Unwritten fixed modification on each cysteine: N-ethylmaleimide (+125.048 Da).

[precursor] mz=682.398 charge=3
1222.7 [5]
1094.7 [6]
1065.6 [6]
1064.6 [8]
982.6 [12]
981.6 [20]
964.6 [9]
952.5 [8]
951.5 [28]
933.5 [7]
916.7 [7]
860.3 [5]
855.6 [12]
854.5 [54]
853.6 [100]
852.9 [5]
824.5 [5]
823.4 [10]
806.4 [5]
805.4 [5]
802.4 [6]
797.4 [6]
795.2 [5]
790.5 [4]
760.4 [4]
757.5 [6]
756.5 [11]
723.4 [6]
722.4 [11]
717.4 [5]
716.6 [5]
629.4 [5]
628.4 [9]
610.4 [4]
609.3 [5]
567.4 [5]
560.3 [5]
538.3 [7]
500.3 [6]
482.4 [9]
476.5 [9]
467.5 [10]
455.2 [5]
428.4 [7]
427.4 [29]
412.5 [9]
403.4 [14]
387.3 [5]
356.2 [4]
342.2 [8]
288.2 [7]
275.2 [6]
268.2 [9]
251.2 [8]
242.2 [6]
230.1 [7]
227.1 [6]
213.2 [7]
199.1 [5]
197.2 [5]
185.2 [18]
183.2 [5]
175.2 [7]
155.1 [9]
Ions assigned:
| m/z | ion |
|---|---|
| 175.2 | y_1 |
| 183.2 | b_3^2+ |
| 268.2 | b_2 |
| 288.2 | y_2 |
| 387.3 | y_3 |
| 403.4 | b_7-18^2+ |
| 412.5 | b_7^2+ |
| 427.4 | y_7^2+ |
| 467.5 | b_8-18^2+ |
| 476.5 | b_8^2+ |
| 482.4 | y_4-18 or y_8-18^2+ |
| 500.3 | y_4 |
| 609.3 | b_5 |
| 628.4 | y_5 |
| 629.4 | y_5 isotope |
| 722.4 | b_6 |
| 723.4 | b_6 isotope |
| 756.5 | y_6 |
| 757.5 | y_6 isotope |
| 805.4 | b_7-18 |
| 806.4 | b_7-17 |
| 823.4 | b_7 |
| 824.5 | b_7 isotope |
| 853.6 | y_7 |
| 854.5 | y_7 isotope |
| 933.5 | b_8-18 |
| 951.5 | b_8 |
| 952.5 | b_8 isotope |
| 964.6 | y_8-17 |
| 981.6 | y_8 |
| 982.6 | y_8 isotope |
| 1064.6 | b_9 |
| 1065.6 | b_9 isotope |
| 1094.7 | y_9 |
| 1222.7 | y_10 |
Proposed peptide: (+26)-LKPEDITQIQPQQLVLR, probability 80%; another sequence or form, probability 20%
Measured neutral mass: 2044.172 Da

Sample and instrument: The study's record names Homo sapiens and Mus musculus. Conditions of this sample: extract: in-gel tryptic digest. Protein digestion was performed with trypsin. MS/MS on Orbitrap Fusion Lumos, fragmentation by HCD. Fragment tolerance: 0.5 m/z.